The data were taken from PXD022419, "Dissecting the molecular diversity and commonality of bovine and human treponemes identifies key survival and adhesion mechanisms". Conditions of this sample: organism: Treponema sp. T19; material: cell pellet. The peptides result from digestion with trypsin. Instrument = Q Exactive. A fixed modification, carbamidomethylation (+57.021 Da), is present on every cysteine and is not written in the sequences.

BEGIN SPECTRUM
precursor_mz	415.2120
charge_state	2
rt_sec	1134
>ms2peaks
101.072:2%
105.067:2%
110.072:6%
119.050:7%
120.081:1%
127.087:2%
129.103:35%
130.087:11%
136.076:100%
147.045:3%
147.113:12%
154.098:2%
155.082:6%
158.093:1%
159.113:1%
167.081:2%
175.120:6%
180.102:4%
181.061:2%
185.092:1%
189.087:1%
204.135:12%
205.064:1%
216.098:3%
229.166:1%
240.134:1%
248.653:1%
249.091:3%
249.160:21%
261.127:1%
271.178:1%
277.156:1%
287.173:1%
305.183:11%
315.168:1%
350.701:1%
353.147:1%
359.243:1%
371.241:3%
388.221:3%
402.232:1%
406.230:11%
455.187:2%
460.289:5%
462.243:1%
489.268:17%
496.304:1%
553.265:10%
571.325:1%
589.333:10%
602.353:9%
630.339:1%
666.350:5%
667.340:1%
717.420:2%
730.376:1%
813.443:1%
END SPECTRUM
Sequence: YLM[Oxidation]TTGK [very strong]
Modifications: oxidation on M3; Elemental formula: C36H60N8O12S; Intensity explained: 73%; Backbone bonds with an ion: 6 of 6; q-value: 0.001; Protein: Methyl-accepting chemotaxis protein (HMPREF9195_00325, A0AA87NN47); Position in protein: 33-39; Residues whose order the peaks leave open: none
Ion assignments:
129.103	y1-H2O
130.087	y1-NH3
136.076	immonium Y
147.113	y1
204.135	y2
249.091	int(M[Oxidation]T)
249.160	a2
261.127	int(LM[Oxidation])
277.156	b2
287.173	y3-H2O
305.183	y3
388.221	y4-H2O
406.230	y4
489.268	y5-CH4SO
553.265	y5
602.353	y6-CH4SO
666.350	y6